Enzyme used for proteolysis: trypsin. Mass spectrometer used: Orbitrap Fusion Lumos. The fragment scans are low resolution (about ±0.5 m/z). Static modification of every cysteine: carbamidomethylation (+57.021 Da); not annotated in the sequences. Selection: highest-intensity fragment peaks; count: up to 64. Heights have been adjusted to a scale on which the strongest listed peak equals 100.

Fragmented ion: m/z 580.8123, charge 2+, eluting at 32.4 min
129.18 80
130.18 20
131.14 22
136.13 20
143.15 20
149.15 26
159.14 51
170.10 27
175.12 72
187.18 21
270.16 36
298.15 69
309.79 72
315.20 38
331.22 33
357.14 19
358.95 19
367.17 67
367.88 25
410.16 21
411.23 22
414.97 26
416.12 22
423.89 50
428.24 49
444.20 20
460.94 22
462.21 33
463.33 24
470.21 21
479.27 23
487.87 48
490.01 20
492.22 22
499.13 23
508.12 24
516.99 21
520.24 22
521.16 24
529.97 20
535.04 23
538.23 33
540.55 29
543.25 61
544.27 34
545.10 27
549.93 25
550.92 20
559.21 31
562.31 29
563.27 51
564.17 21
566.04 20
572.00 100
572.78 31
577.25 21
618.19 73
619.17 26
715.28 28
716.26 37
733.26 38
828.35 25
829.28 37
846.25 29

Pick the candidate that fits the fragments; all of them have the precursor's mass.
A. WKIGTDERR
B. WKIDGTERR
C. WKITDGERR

B = WKIDGTERR. Ion types: b and y; matched: 10 for A, 13 for B and 11 for C.

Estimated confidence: very high
Interpreted peaks: y1 = 175.12, b2-NH3 = 298.15, y5++ = 309.79, b2 = 315.20, y2 = 331.22, y6++ = 367.17, b3-H2O = 410.16, b3-NH3 = 411.23, y7++ = 423.89, b3 = 428.24, y8++ = 487.87, b4 = 543.25, precursor-H2O++ = 572.00, y5 = 618.19, y5 isotope = 619.17, y6-H2O = 715.28, y6 = 733.26